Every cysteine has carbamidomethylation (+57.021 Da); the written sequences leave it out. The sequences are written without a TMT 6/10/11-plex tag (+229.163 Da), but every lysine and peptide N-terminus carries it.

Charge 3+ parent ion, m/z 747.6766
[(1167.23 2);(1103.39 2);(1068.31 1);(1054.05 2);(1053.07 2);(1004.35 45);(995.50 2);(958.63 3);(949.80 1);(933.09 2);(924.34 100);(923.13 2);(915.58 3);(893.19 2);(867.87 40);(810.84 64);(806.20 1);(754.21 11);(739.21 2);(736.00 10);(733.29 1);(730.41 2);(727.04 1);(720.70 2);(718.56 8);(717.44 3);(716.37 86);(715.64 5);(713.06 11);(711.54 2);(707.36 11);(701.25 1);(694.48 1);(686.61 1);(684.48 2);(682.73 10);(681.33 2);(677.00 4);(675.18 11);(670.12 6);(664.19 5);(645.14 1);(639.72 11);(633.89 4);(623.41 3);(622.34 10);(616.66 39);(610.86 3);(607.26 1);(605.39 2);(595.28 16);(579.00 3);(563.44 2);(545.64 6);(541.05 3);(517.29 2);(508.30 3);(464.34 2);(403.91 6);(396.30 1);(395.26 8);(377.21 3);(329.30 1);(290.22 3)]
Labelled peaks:
y3 +CES: 395.26
y4 +L: 508.30
y5 +N: 622.34
b9(2+): 595.28
b10(2+) +C: 675.18
b12(2+) +SA: 754.21
b13(2+) +L: 810.84
b14(2+) +N: 867.87
b15(2+) +L: 924.34
b16(2+) +C: 1004.35
y3-H2O: 377.21
y3+i: 396.30
y5+i: 623.41
Ranking:
1. GEMSRP(ox)GEVCSALNLCES (85%)
2. GEM(ox)SRPGEVCSALNLCES (15%)
Mods: oxidation on P6
Chemical formula: C86[13C]4H150N25[15N]O34S3
Monoisotopic mass: 2240.0074 Da
Precursor error: +0.2 ppm
Matched intensity: 52%
Bonds covered: 7 of 17
Organism: Homo sapiens
Specificity: one end was not made by the enzyme

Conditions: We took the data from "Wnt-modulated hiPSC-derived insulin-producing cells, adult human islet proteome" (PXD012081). Sample origin: Homo sapiens. Experimental condition: run type: fraction series; material: hiPSC-derived pancreatic endocrine cells and adult pancreatic islets (mixed in TMT pool); extract: basic pH reversed-phase peptide fraction. The proteins were cleaved with trypsin. Mass spectrometer Orbitrap Fusion, fragmentation CID. The fragment scans are low resolution (about ±0.5 m/z).